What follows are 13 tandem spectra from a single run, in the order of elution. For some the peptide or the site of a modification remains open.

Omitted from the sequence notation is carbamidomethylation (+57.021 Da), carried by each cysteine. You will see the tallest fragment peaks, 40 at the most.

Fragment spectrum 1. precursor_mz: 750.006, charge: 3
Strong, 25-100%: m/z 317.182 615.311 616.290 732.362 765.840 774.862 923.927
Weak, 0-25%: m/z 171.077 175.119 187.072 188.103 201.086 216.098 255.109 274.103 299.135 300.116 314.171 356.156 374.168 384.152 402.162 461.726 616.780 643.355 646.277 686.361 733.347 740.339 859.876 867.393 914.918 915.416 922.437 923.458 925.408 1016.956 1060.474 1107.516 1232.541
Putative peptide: GASGEP[Oxidation]GQP[Oxidation]GRDGQP[Oxidation]GHP[Oxidation]GQP[Oxidation]GK 35%
Peak identities: y18^2+ = 923.927, y6 = 615.311, y15^2+ = 774.862, y3 = 317.182, int. P[Oxidation]GQ = 299.135, y18-NH3^2+ = 915.416, y9 = 922.437, int. GE = 187.072, int. SGE = 274.103, b5-H2O = 384.152, b4-H2O = 255.109, y20^2+ = 1016.956, b5 = 402.162, y21^2+ = 1060.474, b3 = 216.098, int. P[Oxidation]G = 171.077, int. GQP[Oxidation]G = 356.156, y18-H2O^2+ = 914.918, a5 = 374.168, y9^2+ = 461.726, y17^2+ = 867.393, a3 = 188.103, y11 = 1107.516

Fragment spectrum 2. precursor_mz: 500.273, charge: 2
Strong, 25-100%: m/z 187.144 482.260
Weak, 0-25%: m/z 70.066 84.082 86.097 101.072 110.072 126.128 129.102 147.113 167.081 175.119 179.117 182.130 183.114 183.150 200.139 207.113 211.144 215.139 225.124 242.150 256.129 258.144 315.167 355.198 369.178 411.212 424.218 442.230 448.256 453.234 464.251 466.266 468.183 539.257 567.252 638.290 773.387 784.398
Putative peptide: unknown

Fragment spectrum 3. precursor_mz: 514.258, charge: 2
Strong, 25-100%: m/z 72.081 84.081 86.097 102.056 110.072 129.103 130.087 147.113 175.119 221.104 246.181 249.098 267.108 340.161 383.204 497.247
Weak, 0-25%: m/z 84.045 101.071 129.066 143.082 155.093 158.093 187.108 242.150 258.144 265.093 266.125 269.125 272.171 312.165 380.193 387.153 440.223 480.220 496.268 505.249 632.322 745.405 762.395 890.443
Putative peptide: EH[Oxidation]IQEEVK 50%
Peak identities: imm H = 110.072, y1 = 147.113, y1-H2O = 129.103, y1-NH3 = 130.087, imm K-NH3 = 84.081, imm L/I = 86.097, imm V = 72.081, y2 = 246.181, a1 = 102.056, imm E-H2O = 84.045, b2-H2O = 265.093, y5 = 632.322, imm Q = 101.071, y6 = 745.405, int. QEE = 387.153, precursor-H2O^2+ = 505.249

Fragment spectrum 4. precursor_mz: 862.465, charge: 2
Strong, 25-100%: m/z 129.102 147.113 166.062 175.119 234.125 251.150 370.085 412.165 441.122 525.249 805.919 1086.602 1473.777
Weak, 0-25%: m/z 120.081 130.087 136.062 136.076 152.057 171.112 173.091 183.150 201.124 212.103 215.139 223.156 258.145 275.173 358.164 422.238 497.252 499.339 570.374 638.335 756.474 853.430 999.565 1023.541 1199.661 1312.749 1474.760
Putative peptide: IHCLISNEVSAPVRK as its M+1 isotope 55%; IHCLISN[Deamidated]EVSAPVRK 35%
The extra dalton could be deamidation or an isotope peak.
Organism: Caenorhabditis elegans
Peak identities under the best match: b2 = 251.150, y10 = 1086.602, y1-H2O = 129.102, y1 = 147.113, b9-NH3^2+ = 525.249, y11 = 1199.661, a2 = 223.156, y12 = 1312.749, int. VSA = 258.145, y9 = 999.565, y1-NH3 = 130.087, y4 = 499.339, y5 = 570.374, y7 = 756.474

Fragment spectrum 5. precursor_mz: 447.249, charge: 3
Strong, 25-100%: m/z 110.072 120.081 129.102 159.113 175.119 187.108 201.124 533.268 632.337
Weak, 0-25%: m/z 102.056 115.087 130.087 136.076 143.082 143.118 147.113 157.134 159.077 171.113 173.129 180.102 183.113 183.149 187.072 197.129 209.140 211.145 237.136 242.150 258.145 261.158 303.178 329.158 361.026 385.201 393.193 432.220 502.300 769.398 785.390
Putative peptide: ISVAALH[Oxidation]VTEGAR 60%
Peak identities: imm H = 110.072, y5 = 533.268, int. SV-CO = 159.113, y6 = 632.337, y1 = 175.119, b2 = 201.124, int. SV = 187.108, a2 = 173.129, int. SVA = 258.145, int. EG-CO = 159.077, y3 = 303.178, int. VA = 171.113, int. VA-CO = 143.118, int. EG = 187.072, b2-H2O = 183.113, int. VAA = 242.150, y7 = 785.390, int. AA = 143.082, imm E = 102.056, y4 = 432.220, int. AA-CO = 115.087

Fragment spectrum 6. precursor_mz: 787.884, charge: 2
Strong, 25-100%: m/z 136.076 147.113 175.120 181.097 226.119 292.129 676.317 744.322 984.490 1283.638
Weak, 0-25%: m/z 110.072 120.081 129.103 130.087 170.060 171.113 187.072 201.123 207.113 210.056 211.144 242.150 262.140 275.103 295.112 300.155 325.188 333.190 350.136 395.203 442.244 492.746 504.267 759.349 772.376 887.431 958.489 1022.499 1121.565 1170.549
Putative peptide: YQLGEPGPAGYP[Oxidation]GPR 35%
Peak identities: y10 = 984.490, imm Y = 136.076, b2 = 292.129, int. GPA = 226.119, y1 = 175.120, y13 = 1283.638, y12 = 1170.549, int. LGE = 300.155, b2-NH3 = 275.103, y4 = 442.244, y10^2+ = 492.746, int. GE = 187.072, int. LG = 171.113, int. QL = 242.150, y9 = 887.431

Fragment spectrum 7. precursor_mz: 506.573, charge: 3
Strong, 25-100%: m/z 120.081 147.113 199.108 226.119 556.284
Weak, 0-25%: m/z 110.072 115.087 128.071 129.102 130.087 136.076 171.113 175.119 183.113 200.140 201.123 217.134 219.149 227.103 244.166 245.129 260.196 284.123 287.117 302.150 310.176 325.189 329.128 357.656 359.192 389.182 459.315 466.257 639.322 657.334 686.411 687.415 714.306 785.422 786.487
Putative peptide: RANVDTFPACVHM 80%
Peak identities: imm F = 120.081, b5 = 556.284, imm H = 110.072, b6 = 657.334, y2 = 287.117, b6-H2O = 639.322, y6 = 714.306, int. PAC = 329.128, y6^2+ = 357.656

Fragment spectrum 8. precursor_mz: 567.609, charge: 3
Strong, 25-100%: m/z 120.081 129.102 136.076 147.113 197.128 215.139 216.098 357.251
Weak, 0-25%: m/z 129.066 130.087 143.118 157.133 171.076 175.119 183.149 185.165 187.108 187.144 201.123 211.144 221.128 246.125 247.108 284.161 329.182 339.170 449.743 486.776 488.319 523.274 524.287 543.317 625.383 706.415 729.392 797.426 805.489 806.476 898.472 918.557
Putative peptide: QYFTDFTGDHTLVR as its M+1 isotope 90%
Organism: Caenorhabditis elegans
Peak identities: imm F = 120.081, imm Y = 136.076, y1 = 175.119, y7 = 797.426, y5 = 625.383, y8^2+ = 449.743, y8 = 898.472, y4 = 488.319, y9^2+ = 523.274

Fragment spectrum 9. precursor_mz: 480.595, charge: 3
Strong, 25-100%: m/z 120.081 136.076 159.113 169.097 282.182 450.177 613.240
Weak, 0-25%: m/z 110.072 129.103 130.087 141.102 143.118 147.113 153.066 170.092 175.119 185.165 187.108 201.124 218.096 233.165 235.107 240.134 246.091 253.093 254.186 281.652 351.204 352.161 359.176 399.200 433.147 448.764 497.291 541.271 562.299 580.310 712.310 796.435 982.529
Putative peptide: NMLVSVAALAAHDK 90%
Organism: Caenorhabditis elegans
Peak identities: y1 = 147.113, y1-H2O = 129.103, imm H = 110.072, a2 = 218.096, y5 = 541.271, y1-NH3 = 130.087, y8 = 796.435, y3 = 399.200, b2 = 246.091, b3 = 359.176, y10 = 982.529

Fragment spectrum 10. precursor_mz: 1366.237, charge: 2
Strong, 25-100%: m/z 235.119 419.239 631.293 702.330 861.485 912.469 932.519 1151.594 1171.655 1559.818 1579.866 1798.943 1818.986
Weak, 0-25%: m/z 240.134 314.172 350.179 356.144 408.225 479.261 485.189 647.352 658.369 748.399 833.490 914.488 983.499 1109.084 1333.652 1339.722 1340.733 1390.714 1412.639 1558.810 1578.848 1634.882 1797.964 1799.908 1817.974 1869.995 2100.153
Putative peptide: AIEVTPHLAPAAPAPAAPAAPIAPEEEK as its M+2 isotope 90%
Organism: Caenorhabditis elegans
Peak identities: y5 = 631.293, y8 = 912.469, b9 = 932.519, y11 = 1151.594, y6 = 702.330, b8 = 861.485, y16 isotope = 1559.818, int. PH = 235.119, b20 isotope = 1818.986, int. PHLA = 419.239, b12 = 1171.655, y19 = 1797.964, b7 = 748.399, y14 = 1390.714, int. APA = 240.134, b14 isotope = 1340.733, a8 = 833.490, y16 = 1558.810, b3 = 314.172, int. PAAPA = 408.225, int. PAAPAA = 479.261, int. PEEE = 485.189, y9 = 983.499, b17 = 1578.848, b14 = 1339.722, b20 = 1817.974, int. PEE = 356.144

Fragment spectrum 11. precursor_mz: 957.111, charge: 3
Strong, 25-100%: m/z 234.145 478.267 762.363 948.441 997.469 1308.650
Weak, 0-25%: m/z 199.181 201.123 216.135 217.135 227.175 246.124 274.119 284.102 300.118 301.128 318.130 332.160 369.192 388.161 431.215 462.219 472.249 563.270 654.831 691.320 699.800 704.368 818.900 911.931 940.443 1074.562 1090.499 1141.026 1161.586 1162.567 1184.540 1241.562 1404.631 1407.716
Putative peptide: LSWNSTGENGGENDVFSPRDEVPFSK as its M+1 isotope 99%
Organism: Caenorhabditis elegans
Peak identities: y4 = 478.267, y2 = 234.145, y11 = 1308.650, y18^2+ = 997.469, y17^2+ = 940.443, y20^2+ = 1090.499, y22^2+ = 1184.540, y21^2+ = 1141.026, y9 = 1074.562, y10 = 1161.586, int. WN = 301.128, int. SW = 274.119, b3-H2O = 369.192, int. SWN = 388.161, y11^2+ = 654.831, y23^2+ = 1241.562, int. FSP = 332.160, y16^2+ = 911.931, b2 = 201.123, y12^2+ = 704.368, y12 = 1407.716, int. SW-CO = 246.124, y14^2+ = 818.900, y2-H2O = 216.135

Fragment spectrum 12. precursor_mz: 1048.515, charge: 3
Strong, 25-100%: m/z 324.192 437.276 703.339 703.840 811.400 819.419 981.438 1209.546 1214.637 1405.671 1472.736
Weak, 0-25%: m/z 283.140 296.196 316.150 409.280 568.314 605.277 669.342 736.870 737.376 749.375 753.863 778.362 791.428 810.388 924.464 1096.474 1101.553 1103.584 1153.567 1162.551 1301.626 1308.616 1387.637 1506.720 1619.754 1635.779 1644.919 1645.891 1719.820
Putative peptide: none found

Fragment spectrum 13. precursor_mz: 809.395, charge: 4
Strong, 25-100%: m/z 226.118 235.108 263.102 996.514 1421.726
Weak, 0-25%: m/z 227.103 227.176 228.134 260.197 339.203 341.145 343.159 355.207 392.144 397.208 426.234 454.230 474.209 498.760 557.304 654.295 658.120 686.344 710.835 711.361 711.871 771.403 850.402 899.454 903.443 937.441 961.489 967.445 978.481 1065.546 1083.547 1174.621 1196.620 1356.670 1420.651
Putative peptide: DFEPLGWM[Oxidation]HTQPNELPQLSPQDVTTHAK as its M+2 isotope 45%; DFEPLGW[Oxidation]MHTQPNELPQLSPQDVTTHAK as its M+2 isotope 20%; DFEP[Oxidation]LGWMHTQPNELPQLSPQDVTTHAK as its M+2 isotope 5%; DFEPLGWMHTQP[Oxidation]NELPQLSPQDVTTHAK as its M+2 isotope 5%
The site of the modification is ambiguous.
Organism: Caenorhabditis elegans
Peak identities under the best match: a2 = 235.108, y9 = 996.514, int. QP = 226.118, b2 = 263.102, y13 = 1421.726, int. EPLG = 397.208, y10 = 1083.547, y9^2+ = 498.760, int. PNE = 341.145, int. EP = 227.103, y13^2+ = 711.361, y7 = 771.403, int. PQLS = 426.234, int. LPQ = 339.203, int. PNEL = 454.230, y11 = 1196.620, y8 = 899.454, b3 = 392.144, y3 = 355.207, int. QDV = 343.159, y5 = 557.304, y10-H2O = 1065.546

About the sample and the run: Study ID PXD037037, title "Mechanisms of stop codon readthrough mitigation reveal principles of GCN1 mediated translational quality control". Organisms in this study: Caenorhabditis elegans and Homo sapiens. Proteolysis: trypsin. The peptide ions were fragmented by HCD; the mass spectrometer was Q Exactive HF.